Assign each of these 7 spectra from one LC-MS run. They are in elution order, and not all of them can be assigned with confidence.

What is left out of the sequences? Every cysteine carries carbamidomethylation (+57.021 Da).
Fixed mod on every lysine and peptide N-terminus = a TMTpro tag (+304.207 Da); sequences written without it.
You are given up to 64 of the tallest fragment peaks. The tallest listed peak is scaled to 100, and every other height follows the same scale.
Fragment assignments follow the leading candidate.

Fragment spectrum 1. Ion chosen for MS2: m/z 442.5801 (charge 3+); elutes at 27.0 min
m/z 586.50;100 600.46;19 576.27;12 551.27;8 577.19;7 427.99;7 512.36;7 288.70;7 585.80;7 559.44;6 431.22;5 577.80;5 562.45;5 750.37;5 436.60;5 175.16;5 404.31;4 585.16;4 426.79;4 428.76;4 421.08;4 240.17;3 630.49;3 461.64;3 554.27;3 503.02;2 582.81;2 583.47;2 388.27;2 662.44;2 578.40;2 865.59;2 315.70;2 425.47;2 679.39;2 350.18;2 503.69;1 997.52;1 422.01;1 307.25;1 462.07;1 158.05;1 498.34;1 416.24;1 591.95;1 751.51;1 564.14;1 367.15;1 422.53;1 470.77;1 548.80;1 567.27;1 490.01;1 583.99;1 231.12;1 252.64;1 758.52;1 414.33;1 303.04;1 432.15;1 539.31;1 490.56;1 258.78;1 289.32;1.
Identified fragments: 175.16 = y1 | 404.31 = y3 | 551.27 = y4 | 750.37 = y6 | 288.70 = b2++ | 388.27 = b4++ | 512.36 = b6++ | 576.27 = b2 or b7++ | 751.51 = y6 iso1
Peptide call: RDAQFTQR
Assignment confidence: 99%
Not ruled out: none close
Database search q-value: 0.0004
Protein's organism: Mus musculus
Measured neutral mass: 1324.718 Da

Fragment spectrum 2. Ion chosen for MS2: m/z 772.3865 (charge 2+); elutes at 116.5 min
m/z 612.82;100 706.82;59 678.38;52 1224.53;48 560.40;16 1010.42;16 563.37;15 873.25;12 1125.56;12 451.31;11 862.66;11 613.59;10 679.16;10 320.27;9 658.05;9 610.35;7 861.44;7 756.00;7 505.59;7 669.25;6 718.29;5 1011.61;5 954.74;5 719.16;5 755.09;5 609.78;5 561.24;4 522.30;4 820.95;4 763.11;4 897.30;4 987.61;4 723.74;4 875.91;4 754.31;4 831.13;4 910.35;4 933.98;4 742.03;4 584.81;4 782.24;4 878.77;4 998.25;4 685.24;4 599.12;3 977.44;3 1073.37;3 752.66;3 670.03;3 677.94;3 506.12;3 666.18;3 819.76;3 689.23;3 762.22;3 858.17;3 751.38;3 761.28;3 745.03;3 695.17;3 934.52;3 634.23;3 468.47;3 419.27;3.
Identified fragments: 320.27 = y3 | 419.27 = y4 | 762.22 = y7 | 782.24 = b4 | 897.30 = b5 | 1010.42 = b6 | 1125.56 = b7 | 1224.53 = b8 | 873.25 = y8-H2O | 754.31 = a4 | 1011.61 = b6 iso1
Peptide call: YGQEDIDVMGL
Assignment confidence: 90%
Not ruled out: none close
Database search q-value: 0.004
Protein's organism: Mus musculus
Measured neutral mass: 1542.758 Da

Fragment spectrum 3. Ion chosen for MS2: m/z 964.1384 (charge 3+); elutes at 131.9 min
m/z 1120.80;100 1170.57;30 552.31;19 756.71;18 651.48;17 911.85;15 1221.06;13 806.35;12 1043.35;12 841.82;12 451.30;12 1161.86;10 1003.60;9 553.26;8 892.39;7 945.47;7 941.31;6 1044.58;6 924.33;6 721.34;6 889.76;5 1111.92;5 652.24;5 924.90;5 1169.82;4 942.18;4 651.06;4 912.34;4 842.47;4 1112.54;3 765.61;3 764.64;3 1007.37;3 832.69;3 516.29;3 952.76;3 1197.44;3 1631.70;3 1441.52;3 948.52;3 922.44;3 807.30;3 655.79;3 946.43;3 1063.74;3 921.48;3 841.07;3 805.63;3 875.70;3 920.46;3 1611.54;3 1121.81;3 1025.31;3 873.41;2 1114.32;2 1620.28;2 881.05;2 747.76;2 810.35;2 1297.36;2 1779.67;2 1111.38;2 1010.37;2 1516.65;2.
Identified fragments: 451.30 = y1 | 552.31 = y2 | 651.48 = y3 | 764.64 = y4 | 1043.35 = b6 | 1197.44 = b8 | 1516.65 = b11 | 1631.70 = b12 | 1120.80 = b17++ | 948.52 = y6-NH3 | 553.26 = y2 iso1
Peptide call: EYDEDSPGGN[+0.9840]FDFFSNLVTK
Assignment confidence: 90%
Not ruled out: none close
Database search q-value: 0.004
Protein's organism: Mus musculus
Measured neutral mass: 2889.393 Da

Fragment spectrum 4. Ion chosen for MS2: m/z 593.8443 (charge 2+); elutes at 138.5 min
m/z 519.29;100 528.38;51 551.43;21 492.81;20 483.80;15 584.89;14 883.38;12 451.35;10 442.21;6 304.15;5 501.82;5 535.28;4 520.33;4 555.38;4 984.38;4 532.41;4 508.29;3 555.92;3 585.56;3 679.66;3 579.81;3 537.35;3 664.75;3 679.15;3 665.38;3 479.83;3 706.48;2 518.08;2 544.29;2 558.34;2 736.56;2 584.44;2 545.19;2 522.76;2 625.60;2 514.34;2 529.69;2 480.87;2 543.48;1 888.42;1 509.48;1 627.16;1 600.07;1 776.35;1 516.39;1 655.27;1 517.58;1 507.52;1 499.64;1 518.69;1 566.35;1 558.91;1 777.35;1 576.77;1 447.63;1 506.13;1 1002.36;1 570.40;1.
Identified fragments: 304.15 = y3 | 451.35 = y4 | 508.29 = y5 | 532.41 = b2 | 883.38 = b5 | 984.38 = b6 | 584.89 = precursor-H2O++ | 509.48 = y5 iso1
Peptide call: NIFGFTAL
Assignment confidence: 75%
Not ruled out: none of these - 25%
Measured neutral mass: 1185.674 Da

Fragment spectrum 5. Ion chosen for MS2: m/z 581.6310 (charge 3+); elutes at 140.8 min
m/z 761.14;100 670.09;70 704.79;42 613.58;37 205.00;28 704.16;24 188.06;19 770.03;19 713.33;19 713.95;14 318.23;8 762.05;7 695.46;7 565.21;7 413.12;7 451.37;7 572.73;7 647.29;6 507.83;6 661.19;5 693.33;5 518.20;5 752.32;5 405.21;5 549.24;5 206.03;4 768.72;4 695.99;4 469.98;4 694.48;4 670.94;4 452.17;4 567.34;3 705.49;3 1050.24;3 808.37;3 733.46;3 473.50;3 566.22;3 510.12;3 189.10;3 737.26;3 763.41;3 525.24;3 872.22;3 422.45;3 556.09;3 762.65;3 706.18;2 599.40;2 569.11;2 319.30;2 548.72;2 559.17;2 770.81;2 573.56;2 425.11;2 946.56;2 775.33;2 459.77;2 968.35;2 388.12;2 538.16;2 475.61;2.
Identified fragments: 205.00 = y1 | 318.23 = y2 | 405.21 = y3 | 518.20 = y4 | 647.29 = y5 | 775.33 = y6 | 565.21 = b2 | 693.33 = b3 | 808.37 = b4 | 968.35 = b5 | 548.72 = b6++ | 613.58 = b7++ | 670.09 = b8++ | 713.33 = b9++ | 770.03 = b10++ | 704.79 = b9-H2O++ | 761.14 = b10-H2O++ | 566.22 = b2 iso1
Peptide call: FLQDCQELSLW
Assignment confidence: 90%
Not ruled out: none close
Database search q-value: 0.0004
Protein's organism: Mus musculus
Measured neutral mass: 1741.871 Da

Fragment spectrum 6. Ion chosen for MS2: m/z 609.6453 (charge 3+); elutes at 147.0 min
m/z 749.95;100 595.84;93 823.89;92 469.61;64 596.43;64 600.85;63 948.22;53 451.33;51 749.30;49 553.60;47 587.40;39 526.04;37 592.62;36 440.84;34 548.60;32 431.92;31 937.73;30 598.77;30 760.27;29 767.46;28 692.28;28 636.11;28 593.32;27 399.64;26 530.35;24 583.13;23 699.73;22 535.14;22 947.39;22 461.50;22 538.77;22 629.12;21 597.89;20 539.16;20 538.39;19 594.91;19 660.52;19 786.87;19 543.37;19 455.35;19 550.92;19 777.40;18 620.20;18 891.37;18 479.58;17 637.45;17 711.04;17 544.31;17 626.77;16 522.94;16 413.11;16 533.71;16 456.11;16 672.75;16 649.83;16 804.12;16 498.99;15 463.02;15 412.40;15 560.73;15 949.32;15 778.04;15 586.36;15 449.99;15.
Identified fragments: 777.40 = y6 | 947.39 = y8 | 767.46 = b4 | 469.61 = b6++ | 526.04 = b7++ | 636.11 = b9++ | 749.95 = b11++ | 823.89 = b12++
Peptide call: YDPSIGIYGLDFY
Assignment confidence: 80%
Not ruled out: none of these - 20%
Measured neutral mass: 1825.914 Da

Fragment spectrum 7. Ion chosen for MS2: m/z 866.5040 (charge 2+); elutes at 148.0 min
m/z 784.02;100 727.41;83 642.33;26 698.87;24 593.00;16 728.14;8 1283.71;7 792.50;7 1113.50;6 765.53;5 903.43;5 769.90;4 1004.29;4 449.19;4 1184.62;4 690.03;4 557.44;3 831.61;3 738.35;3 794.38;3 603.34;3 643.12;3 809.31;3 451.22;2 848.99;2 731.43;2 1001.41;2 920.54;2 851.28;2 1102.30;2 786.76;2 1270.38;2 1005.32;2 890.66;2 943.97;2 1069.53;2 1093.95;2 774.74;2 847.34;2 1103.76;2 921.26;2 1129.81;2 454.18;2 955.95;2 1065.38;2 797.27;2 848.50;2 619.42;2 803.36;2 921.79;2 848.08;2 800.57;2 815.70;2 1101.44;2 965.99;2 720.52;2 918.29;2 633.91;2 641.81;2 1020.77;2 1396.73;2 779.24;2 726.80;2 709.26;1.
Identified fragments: 449.19 = y4 | 1001.41 = y10 | 603.34 = b3 | 731.43 = b4 | 1113.50 = b8 | 1184.62 = b9 | 1283.71 = b10
Peptide call: AVQQPDGLAVLGIF
Assignment confidence: 90%
Not ruled out: none close
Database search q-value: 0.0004
Protein's organism: Mus musculus
Measured neutral mass: 1730.993 Da

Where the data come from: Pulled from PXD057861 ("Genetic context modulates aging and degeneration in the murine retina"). The sample was obtained from Mus musculus. Experimental condition: material: retina; mixed conditions: nine mouse strains at 4, 12 and 18 months, both sexes, plus pooled carrier channel. Peptides were produced with trypsin as the protease. The spectra come from Orbitrap Eclipse, and fragmentation was by CID. Fragment masses are of low resolution, good to about 0.5 m/z.